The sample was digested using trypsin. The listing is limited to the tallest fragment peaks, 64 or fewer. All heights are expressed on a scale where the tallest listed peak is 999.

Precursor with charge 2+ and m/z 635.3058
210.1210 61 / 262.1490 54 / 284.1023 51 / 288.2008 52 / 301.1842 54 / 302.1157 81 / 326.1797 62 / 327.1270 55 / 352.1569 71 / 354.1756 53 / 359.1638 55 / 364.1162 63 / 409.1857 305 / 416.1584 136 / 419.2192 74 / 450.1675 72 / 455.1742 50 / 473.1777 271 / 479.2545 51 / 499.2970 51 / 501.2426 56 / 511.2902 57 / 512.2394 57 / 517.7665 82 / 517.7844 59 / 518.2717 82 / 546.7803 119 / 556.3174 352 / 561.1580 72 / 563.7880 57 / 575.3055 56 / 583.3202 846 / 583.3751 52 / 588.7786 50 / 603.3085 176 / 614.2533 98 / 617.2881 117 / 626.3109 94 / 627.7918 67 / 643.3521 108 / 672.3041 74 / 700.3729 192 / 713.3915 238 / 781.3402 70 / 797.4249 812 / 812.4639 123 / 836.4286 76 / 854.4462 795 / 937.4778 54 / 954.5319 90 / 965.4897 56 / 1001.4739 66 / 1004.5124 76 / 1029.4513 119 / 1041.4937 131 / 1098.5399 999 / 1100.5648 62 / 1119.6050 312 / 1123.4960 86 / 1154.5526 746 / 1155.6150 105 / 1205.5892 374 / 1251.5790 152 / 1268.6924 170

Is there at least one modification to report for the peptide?
Yes. Modification(s): oxidation on M5.

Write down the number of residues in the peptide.
The peptide has 14 residues.

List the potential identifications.
- GGGPM[Oxidation]GPGSGPNLR (very high)

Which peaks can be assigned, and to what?
288.2008 -> y2, 302.1157 -> int(GPM[Oxidation]), 416.1584 -> b5, 419.2192 -> y9-NH3^2+, 455.1742 -> b6-H2O, 473.1777 -> b6, 499.2970 -> y4, 501.2426 -> y10^2+, 556.3174 -> y5, 643.3521 -> y6, 700.3729 -> y7, 797.4249 -> y8, 836.4286 -> y9-H2O, 854.4462 -> y9, 937.4778 -> y10-CH4SO, 1001.4739 -> y10, 1098.5399 -> y11

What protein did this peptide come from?
Decreased expression in renal and prostate cancer protein (DERPC, P0CG12), residues 173 to 186.

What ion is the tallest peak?
Ion y11 is the peak at m/z 1098.5399: the last 11 residues (PMGPGSGPNLR), charge 1+.

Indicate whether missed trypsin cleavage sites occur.
Zero.